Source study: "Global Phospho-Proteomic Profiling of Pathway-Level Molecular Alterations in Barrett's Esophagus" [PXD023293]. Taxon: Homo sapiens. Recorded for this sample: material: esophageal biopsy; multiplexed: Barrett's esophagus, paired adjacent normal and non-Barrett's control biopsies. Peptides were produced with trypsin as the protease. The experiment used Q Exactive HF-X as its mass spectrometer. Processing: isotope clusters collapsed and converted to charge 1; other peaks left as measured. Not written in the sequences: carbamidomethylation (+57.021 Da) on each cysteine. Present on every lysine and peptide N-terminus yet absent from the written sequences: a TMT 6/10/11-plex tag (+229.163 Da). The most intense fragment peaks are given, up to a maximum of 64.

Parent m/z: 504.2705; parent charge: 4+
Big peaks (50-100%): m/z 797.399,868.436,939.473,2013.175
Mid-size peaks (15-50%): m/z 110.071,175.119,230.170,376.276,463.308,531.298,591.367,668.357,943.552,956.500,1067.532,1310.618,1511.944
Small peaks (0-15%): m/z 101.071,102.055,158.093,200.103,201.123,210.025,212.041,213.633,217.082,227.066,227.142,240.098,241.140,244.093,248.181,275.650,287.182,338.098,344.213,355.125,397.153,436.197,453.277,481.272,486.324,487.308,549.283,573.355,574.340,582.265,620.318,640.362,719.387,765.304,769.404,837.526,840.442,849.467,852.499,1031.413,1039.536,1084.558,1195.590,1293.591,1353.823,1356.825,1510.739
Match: TAEHEAAQQDLQSK
ID confidence: 0.99
Precursor mass error: -0.2 ppm | Bonds covered: 11 of 13 | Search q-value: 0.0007 | Species: Homo sapiens
Fragment ions: imm Q = 101.07, imm E = 102.06, imm H = 110.07, internal AQ = 200.10, tag ion = 230.17, internal QD = 244.09, y3-18^2 = 287.18, y4-17^2 = 344.21, y1 = 376.28, y2 = 463.31, b3 = 531.30, y3-18 = 573.36, y3-17 = 574.34, y3 = 591.37, a4 = 640.36, b4 = 668.36, a5 = 769.40, b5 = 797.40, a6 = 840.44, b6 = 868.44, b7 = 939.47, a8 = 1039.54, b8 = 1067.53, b9 = 1195.59, b10-17 = 1293.59, b10 = 1310.62